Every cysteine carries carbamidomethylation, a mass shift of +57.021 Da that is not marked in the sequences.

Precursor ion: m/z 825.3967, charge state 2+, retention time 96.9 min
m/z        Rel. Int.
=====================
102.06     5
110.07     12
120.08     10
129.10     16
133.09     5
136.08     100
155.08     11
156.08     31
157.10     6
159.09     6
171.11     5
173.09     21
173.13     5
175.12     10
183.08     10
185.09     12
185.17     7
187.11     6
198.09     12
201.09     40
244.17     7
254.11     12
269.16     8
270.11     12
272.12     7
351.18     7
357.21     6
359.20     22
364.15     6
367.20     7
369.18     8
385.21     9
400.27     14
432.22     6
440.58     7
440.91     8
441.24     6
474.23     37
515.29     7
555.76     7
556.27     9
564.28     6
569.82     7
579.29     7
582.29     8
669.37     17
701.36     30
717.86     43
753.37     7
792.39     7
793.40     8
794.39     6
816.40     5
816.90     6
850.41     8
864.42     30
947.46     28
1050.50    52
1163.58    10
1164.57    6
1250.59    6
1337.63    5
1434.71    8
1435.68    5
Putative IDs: {"GSAPSSIWYGEDRPK": "99%"}
Formula: C73H108N20O24; Calculated monoisotopic mass: 1648.7845 Da; Share of listed intensity explained: 53%; Bonds covered: 10 of 14; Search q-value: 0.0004; Residues whose order the peaks leave open: G1-S2, G10-E11, P14-K15
Fragment ions: 102.06 [E immonium] | 129.10 [y1-H2O+] | 136.08 [Y immonium] | 157.10 [PS-CO internal] | 159.09 [W immonium] | 185.09 [PS internal] | 198.09 [b3-H2O+] | 244.17 [y2+] | 254.11 [PSS-H2O internal] | 272.12 [PSS internal] | 385.21 [PSSI internal] | 400.27 [y3+] | 474.23 [SSIW internal] | 515.29 [y4+] | 582.29 [y9++] | 701.36 [y6+] | 717.86 [y12++] | 753.37 [y13++] | 816.40 [p-H2O++] | 816.90 [p-NH3++] | 864.42 [y7+] | 1050.50 [y8+] | 1163.58 [y9+] | 1337.63 [y11+] | 1434.71 [y12+]

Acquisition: Sample organism: Marchantia polymorpha. Proteins were digested with trypsin. Data were collected with HCD fragmentation on Q Exactive.